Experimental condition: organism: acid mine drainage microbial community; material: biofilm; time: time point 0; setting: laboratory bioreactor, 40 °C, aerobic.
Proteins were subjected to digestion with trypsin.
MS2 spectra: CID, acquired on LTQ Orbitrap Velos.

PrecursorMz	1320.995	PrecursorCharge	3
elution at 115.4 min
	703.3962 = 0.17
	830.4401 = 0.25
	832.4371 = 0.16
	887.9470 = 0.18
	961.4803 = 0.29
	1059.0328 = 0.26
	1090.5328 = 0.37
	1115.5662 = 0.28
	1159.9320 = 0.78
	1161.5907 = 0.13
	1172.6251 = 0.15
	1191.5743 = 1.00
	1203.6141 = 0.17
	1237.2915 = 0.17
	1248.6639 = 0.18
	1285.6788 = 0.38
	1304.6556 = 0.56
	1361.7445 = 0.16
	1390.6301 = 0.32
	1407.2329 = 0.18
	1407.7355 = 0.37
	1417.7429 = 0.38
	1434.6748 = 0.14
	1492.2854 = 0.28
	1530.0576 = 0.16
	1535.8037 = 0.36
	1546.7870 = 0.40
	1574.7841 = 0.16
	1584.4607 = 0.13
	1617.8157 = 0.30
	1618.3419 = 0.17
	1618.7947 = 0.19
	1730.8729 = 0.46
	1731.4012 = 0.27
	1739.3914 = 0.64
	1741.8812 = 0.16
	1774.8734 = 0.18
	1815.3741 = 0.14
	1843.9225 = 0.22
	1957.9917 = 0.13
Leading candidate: SYTMPFYSGIKDGGLIIINDDIELLTEEEKEDLAK via the M+1 peak
Confidence: 99%
Modified residues: none
Elemental formula: C177H279N39O61S
Bond coverage: 20 of 34
Measured neutral mass: 3959.963 Da (M+1 peak)
Marked peaks:
y6	703.40
y7	832.44
y8	961.48
y9	1090.53
y10	1191.57
y11	1304.66
y12	1417.74
y13	1546.79
y14++	830.44
y15	1774.87
y15++	887.95
y18++	1059.03
y19++	1115.57
y23++	1285.68
y25++	1407.23
y27++	1492.29
y28++	1535.80
y31++	1739.39
y32+++	1203.61
y33+++	1237.29
b12	1390.63
b17	1843.92
b32++	1815.37
y22-NH3++	1248.66
y25++ isotope	1407.74